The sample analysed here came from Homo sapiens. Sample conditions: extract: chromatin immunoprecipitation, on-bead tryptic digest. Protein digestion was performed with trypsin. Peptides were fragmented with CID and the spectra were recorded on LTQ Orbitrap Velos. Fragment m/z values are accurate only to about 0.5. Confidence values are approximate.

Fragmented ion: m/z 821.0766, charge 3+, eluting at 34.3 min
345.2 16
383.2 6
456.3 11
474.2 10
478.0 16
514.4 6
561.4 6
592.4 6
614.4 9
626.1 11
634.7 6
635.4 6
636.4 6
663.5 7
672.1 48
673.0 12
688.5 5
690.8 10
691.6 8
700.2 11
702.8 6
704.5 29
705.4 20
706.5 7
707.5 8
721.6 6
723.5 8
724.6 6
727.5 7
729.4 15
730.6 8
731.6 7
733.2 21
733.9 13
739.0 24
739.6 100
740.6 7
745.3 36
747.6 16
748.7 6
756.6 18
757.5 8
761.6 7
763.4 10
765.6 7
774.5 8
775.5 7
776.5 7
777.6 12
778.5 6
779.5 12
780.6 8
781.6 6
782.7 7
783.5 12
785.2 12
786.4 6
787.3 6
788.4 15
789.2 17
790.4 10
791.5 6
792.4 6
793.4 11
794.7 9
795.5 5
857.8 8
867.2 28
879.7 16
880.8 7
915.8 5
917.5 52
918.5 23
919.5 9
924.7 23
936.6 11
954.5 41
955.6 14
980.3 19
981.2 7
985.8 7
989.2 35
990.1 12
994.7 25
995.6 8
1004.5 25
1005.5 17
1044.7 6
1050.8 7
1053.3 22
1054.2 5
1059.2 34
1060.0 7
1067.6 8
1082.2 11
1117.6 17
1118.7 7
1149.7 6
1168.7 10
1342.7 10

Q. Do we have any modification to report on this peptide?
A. No modifications to list.

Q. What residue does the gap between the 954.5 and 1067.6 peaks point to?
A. Peak-to-peak difference 113.1; matches leucine or isoleucine (L/I), residue mass 113.1.

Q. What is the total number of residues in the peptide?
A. Residues: 21.

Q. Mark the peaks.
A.
  345.2 y(3) +PTK
  474.2 y(4) +E
  704.5 y(6) +TE
  954.5 y(8) +HL
  478.0 y(8)^2
  1067.6 y(9) +I
  1168.7 y(10) +T
  867.2 y(15)^2
  924.7 y(16)^2 +D
  989.2 y(17)^2 +E
  1053.3 y(18)^2 +K
  614.4 b(5)
  729.4 b(6) +D
  879.7 b(15)^2
  994.7 b(17)^2 +TE
  1059.2 b(18)^2 +E
  456.3 y(4)-H2O
  936.6 y(8)-H2O
  745.3 y(19)^3 or b(13)-H2O^2
  730.6 b(6) M+1
  955.6 y(8) M+1

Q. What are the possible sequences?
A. LDQKEDGSKYETIHLTEEPTK
Confidence: confident, 99%

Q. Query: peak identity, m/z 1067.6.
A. You are looking at y(9) at m/z 1067.6, which corresponds to the last 9 residues (IHLTEEPTK), charge 1+.

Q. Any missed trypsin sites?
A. 2 found, after K4 and K9.

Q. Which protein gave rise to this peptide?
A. Activity-dependent neuroprotector homeobox protein (ADNP, Q9H2P0), residues 927 to 947.